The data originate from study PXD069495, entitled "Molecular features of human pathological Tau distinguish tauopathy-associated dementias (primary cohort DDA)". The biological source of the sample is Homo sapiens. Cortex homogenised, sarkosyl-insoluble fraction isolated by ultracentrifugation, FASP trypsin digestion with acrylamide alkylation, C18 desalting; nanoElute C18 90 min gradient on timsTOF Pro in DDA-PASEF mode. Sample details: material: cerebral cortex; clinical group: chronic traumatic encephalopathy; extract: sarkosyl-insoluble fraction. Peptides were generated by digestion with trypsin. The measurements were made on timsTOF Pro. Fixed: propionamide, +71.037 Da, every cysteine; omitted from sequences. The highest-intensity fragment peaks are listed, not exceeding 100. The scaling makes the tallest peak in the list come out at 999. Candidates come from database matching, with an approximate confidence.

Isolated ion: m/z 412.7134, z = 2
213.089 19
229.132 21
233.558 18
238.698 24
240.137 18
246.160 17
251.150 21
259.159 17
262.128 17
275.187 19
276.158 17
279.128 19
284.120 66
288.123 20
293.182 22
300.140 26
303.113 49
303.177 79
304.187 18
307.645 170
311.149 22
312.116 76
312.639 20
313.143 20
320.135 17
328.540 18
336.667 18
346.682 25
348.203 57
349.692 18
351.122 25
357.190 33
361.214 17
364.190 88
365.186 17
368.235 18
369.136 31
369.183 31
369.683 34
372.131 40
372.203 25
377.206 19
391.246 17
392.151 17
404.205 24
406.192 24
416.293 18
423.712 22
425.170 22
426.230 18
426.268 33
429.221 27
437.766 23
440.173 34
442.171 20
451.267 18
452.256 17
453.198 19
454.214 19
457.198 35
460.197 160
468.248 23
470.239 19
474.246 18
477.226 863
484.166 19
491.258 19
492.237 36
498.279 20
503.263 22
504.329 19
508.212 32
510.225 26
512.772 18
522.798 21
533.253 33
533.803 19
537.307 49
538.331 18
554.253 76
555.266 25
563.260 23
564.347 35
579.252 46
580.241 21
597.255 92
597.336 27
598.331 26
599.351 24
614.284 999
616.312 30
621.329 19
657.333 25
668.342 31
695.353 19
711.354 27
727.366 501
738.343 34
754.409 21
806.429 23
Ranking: {"PLHCGAR": "secure, 98%"}
Modified residues: only the fixed ones
Formula: C34H57N13O9S
Theoretical neutral mass: 823.4123 Da
Precursor error: -0.1 ppm
Cleavages seen: 5 of 6
Protein's organism: Homo sapiens
Precursor neutral mass: 823.412 Da
Peptide ends: one end was not made by the enzyme
Residues the ladder does not order: A6-R7
Assignments: 229.132 (y(2)-NH3) | 246.160 (y(2)) | 251.150 (internal LH) | 303.113 (internal CGA) | 303.177 (y(3)) | 307.645 (y(5)++) | 348.203 (b(3)) | 364.190 (y(6)++) | 369.136 (internal HCG) | 404.205 (p-NH3++) | 440.173 (internal HCGA) | 460.197 (y(4)-NH3) | 477.226 (y(4)) | 597.255 (y(5)-NH3) | 614.284 (y(5)) | 727.366 (y(6))